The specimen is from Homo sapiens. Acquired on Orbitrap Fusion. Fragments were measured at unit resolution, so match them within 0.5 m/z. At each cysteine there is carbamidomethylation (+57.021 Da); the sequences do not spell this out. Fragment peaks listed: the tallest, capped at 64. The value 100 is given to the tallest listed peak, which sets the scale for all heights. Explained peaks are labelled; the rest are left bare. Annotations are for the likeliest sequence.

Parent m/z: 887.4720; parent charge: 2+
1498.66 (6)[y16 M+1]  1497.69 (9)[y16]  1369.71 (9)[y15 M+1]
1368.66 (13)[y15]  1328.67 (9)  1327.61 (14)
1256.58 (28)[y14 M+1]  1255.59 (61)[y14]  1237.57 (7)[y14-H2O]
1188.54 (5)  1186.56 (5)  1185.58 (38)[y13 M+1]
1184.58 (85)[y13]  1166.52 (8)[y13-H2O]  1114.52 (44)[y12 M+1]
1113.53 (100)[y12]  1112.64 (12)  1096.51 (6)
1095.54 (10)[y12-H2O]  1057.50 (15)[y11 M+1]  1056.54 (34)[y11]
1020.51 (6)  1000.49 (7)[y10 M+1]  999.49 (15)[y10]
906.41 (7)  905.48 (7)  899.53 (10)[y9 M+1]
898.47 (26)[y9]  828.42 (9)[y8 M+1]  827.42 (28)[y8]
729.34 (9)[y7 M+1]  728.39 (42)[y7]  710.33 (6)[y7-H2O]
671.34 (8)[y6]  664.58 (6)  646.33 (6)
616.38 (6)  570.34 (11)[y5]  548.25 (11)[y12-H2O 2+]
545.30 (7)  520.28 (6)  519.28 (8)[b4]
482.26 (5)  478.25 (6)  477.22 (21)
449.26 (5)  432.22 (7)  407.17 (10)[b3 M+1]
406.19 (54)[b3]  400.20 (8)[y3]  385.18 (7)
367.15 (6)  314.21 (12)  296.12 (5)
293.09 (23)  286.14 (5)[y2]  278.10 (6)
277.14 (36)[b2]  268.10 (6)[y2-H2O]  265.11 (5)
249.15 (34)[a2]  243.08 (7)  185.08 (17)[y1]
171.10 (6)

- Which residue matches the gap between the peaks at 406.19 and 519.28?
  The difference is 113.09, which corresponds to leucine or isoleucine (L/I), residue mass 113.08.

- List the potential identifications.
  IYELAAGGTAVGTGLNTR(+10.01), firm

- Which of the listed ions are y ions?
  y1, y2, y3, y5, y6, y7, y8, y9, y10, y11, y12, y13, y14, y15 and y16.

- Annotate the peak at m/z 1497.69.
  Identity of m/z 1497.69: y16 - the last 16 residues (ELAAGGTAVGTGLNTR), charge 1+.

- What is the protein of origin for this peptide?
  Fumarate hydratase, mitochondrial (FH, P07954), residues 269 to 286.